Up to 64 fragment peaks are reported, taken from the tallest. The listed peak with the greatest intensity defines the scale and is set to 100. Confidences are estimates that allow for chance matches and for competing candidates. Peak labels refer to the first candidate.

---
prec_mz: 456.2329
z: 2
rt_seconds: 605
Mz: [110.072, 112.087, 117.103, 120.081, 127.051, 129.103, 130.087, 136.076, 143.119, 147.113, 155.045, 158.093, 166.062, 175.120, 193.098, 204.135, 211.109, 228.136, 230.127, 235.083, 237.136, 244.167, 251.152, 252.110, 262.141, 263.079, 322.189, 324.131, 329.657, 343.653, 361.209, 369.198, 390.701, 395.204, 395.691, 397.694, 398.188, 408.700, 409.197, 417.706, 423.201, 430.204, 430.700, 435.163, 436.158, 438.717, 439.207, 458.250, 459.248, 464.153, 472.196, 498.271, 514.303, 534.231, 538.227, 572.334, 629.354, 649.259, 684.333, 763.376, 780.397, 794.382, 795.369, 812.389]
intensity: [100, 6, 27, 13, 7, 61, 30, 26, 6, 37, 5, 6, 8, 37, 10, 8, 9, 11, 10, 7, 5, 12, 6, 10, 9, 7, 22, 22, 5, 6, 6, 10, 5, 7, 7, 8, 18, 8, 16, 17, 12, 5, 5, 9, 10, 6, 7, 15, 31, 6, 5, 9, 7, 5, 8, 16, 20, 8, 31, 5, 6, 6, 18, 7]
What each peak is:
  147.113 y1
  262.141 y2
  361.209 y3
  498.271 y4
  684.333 y6
  812.389 y7
  228.136 b2
  129.103 y1-H2O
  130.087 y1-NH3
  794.382 y7-H2O
  795.369 y7-NH3
  397.694 y7-H2O^2
  398.188 y7-NH3^2
  211.109 b2-NH3
  534.231 b5-NH3
  324.131 internal GEH
  423.201 internal GEHV
  110.072 imm. H
Candidate sequences:
#1 VQGEHVDK (very high, 99%)
Calculated mass: 910.4508 Da | Measured neutral mass: 910.451 Da

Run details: Protease used: trypsin. Spectra were acquired by HCD fragmentation.